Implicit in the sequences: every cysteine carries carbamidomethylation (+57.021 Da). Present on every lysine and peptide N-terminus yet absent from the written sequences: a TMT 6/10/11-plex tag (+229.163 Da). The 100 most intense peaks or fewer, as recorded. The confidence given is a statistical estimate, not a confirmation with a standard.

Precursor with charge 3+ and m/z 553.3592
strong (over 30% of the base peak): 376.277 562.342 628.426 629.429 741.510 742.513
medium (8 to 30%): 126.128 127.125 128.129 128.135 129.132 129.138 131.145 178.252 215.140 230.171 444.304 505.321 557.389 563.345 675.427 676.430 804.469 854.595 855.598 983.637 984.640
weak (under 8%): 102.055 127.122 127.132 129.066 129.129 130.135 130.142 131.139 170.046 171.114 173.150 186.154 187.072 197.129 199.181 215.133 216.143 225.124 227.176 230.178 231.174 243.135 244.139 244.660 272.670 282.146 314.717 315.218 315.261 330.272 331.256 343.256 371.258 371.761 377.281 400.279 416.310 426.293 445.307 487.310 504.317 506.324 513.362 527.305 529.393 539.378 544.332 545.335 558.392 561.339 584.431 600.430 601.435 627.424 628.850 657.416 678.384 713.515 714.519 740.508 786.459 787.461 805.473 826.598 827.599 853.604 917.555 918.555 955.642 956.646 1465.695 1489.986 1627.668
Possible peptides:
1) LTLALIEIGEK (confidence 0.99)
Modified residues: only the fixed ones
Theoretical neutral mass: 1657.0432 Da
Share of listed intensity explained: 96%
Bond coverage: 10 of 10
Protein match: DUF3893 domain-containing protein (Dhaf_0647, B8FVS6)
Protein positions: 468-478
Protein's organism: Desulfitobacterium hafniense
Assignments: 741.51 = b5, 628.43 = b4, 562.34 = y3, 742.51 = b5 isotope, 629.43 = b4 isotope, 376.28 = y1, 557.39 = b3, 563.35 = y3 isotope, 675.43 = y4, 505.32 = y2, 983.64 = b7, 984.64 = b7 isotope, 854.60 = b6, 230.17 = intact tag, 804.47 = y5, 855.60 = b6 isotope, 129.13 = tag reporter, 444.30 = b2, 131.15 = tag reporter, 676.43 = y4 isotope, 215.14 = internal TL, 128.13 = tag reporter, 128.14 = tag reporter, 127.13 = tag reporter, 126.13 = tag reporter, 129.14 = tag reporter, 127.13 = tag reporter, 343.26 = b1, 805.47 = y5 isotope, 713.52 = a5, 786.46 = y5-H2O, 243.14 = internal IE, 558.39 = b3 isotope, 377.28 = y1 isotope, 130.14 = tag reporter, 130.14 = tag reporter, 102.06 = imm(E), 506.32 = y2 isotope, 197.13 = internal TL-H2O, 131.14 = tag reporter, 529.39 = a3, 544.33 = y3-H2O, 600.43 = a4, 787.46 = y5-H2O isotope, 199.18 = internal LI-CO, 487.31 = y2-H2O, 714.52 = a5 isotope, 539.38 = b3-H2O, 315.26 = a1, 955.64 = a7, 187.07 = internal GE, 826.60 = a6, 225.12 = internal IE-H2O, 917.56 = y6, 545.34 = y3-H2O isotope, 445.31 = b2 isotope, 231.17 = intact tag isotope, 918.56 = y6 isotope, 956.65 = a7 isotope, 171.11 = internal IG, 827.60 = a6 isotope, 601.44 = a4 isotope, 426.29 = b2-H2O, 416.31 = a2, 657.42 = y4-H2O, 244.14 = internal IE isotope, 216.14 = internal TL isotope, 129.13 = tag reporter, 227.18 = internal LI, 272.67 = y3-H2O 2+, 127.12 = tag reporter

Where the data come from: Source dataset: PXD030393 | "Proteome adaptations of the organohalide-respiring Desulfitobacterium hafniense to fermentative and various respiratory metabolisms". Derived from Desulfitobacterium hafniense DCB-2. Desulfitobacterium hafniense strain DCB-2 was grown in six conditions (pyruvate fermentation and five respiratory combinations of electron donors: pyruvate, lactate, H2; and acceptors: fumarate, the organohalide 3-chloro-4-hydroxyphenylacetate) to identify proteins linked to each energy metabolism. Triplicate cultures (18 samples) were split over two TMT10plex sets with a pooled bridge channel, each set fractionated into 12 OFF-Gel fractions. Sample conditions: strain: DCB-2; material: cells; extract: OFF-Gel peptide fraction; fraction: 03. The protease used was trypsin. Spectra were recorded on Orbitrap Fusion Lumos using HCD fragmentation.